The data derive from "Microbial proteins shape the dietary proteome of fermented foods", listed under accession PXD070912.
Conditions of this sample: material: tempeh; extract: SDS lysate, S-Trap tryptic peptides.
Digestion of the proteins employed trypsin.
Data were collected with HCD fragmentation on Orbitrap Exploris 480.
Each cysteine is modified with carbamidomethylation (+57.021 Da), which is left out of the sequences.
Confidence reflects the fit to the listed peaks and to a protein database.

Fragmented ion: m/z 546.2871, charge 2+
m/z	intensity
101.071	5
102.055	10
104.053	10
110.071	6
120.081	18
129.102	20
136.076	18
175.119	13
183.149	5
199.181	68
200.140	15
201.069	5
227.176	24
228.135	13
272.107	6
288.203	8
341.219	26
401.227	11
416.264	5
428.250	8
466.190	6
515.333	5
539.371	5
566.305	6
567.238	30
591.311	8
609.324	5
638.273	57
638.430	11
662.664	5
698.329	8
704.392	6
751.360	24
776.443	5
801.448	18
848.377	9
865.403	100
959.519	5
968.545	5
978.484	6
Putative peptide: LINLATMCR
How sure: very high, 99%
Modifications: only the fixed ones; Calculated mass: 1090.5627 Da; Precursor mass error: -2.8 ppm; Share of listed intensity explained: 65%; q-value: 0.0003; Order not fixed by the main ion series: M7-C8
Fragment matches:
| m/z | ion |
|---|---|
| 865.403 | y7 |
| 199.181 | a2 |
| 638.273 | y5 |
| 567.238 | y4 |
| 341.219 | b3 |
| 227.176 | b2 |
| 751.360 | y6 |
| 200.140 | internal IN-CO |
| 228.135 | internal IN |
| 175.119 | y1 |
| 104.053 | immonium M |
| 848.377 | y7-NH3 |
| 466.190 | y3 |
| 978.484 | y8 |